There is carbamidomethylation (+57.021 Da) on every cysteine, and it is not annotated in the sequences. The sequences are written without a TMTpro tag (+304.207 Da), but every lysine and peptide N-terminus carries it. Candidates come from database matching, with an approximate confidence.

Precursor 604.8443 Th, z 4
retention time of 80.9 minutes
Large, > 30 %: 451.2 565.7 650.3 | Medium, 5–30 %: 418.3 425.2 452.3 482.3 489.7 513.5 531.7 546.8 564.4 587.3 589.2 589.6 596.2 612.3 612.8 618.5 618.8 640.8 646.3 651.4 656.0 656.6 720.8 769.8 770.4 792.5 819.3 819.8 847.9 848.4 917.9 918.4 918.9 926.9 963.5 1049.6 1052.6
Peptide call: RTVYELDVEEVGASLK
P(correct): 0.99
Modified residues: only the fixed ones | Elemental formula: C95[13C]14H180N22[15N]4O34 | Monoisotopic mass: 2415.3506 Da | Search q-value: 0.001 | Observed mass: 2415.348 Da | Residues whose order the peaks leave open: R1-D7, A13-S14
Interpreted peaks: y1 (451.2) | y1 13C (452.3) | y2 (564.4) | y9 2+ (618.5) | b8 2+ (640.8) | b10 2+ (770.4) | b11 2+ (819.8) | b12 2+ (847.9) | b14-H2O 2+ (917.9) | b14 2+ (926.9) | b6-NH3 (1049.6)

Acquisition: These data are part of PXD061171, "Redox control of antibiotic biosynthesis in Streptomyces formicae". Sample from Streptomyces formicae. Conditions of this sample: material: whole-cell biomass; medium: SFM agar; time: 5 days growth. Protease for the digest: trypsin. MS/MS on Orbitrap Eclipse, fragmentation by CID. Fragment tolerance: 0.5 m/z.